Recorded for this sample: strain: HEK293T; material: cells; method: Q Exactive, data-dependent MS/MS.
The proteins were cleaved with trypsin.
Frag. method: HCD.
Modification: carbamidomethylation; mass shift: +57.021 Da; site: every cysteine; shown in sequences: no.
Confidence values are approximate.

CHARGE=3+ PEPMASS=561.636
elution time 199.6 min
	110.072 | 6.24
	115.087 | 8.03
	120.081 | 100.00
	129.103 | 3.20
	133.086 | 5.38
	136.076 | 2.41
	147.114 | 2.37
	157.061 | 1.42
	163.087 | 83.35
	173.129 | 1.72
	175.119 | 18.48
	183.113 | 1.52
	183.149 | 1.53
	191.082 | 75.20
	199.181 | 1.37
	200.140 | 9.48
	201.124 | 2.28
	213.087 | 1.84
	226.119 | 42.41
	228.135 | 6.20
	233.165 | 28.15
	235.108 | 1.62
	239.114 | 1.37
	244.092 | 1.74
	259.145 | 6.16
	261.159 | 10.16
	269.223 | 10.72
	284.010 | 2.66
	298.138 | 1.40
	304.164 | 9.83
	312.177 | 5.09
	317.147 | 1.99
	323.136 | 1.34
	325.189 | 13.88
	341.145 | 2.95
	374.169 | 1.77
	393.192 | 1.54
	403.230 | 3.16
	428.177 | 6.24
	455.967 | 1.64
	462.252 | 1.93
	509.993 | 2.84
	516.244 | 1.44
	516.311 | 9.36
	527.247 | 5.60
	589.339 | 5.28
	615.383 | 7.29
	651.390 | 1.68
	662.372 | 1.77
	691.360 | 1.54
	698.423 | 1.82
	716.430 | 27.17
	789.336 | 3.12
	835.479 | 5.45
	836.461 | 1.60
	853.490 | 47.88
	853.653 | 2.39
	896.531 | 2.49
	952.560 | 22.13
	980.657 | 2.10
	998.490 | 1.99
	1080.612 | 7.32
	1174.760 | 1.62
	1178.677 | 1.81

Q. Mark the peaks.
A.
  120.081 F immonium
  163.087 a1
  191.082 b1
  853.490 y7
  226.119 internal-PQ
  716.430 y6
  952.560 y8
  175.119 y1
  325.189 internal-PQV
  304.164 b2
  200.140 internal-QV-CO
  516.311 y4
  1080.612 y9
  615.383 y5
  110.072 H immonium
  428.177 internal-SDPQ
  228.135 internal-QV
  835.479 y7-H2O
  589.339 y10++
  403.230 y3
  341.145 internal-DPQ
  201.124 internal-LS
  213.087 internal-DP
  698.423 y6-H2O
  173.129 internal-LS-CO
  836.461 y7-NH3
  183.113 internal-LS-H2O
  239.114 internal-HT

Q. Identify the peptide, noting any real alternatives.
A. [Carbamyl]-FLSDPQVHTVLVER (prob. 0.99)